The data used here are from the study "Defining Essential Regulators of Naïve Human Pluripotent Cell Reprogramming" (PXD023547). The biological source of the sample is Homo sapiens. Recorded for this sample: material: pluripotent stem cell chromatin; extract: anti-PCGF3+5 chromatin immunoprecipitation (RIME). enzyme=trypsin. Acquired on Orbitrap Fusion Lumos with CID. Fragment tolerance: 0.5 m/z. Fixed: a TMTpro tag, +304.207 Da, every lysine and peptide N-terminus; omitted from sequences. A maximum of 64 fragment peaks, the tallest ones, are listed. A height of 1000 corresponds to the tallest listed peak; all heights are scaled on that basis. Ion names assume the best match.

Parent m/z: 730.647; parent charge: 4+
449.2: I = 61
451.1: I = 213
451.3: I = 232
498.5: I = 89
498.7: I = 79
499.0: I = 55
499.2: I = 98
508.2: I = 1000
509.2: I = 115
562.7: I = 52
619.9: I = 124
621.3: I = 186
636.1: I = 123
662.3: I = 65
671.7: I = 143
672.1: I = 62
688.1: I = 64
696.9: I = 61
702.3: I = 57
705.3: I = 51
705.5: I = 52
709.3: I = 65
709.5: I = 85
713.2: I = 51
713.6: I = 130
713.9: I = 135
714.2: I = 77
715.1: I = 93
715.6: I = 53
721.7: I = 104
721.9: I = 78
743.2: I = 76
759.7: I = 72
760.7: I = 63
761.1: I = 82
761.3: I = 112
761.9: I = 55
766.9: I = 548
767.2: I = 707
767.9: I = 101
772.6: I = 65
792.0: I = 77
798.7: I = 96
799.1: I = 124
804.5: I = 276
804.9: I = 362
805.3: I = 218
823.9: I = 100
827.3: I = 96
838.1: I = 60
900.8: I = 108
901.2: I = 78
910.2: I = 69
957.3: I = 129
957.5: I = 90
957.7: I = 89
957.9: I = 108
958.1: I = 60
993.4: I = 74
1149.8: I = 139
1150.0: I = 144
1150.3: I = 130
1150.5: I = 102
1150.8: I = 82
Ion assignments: no assignments
Leading candidate: unidentified
Observed mass: 2918.559 Da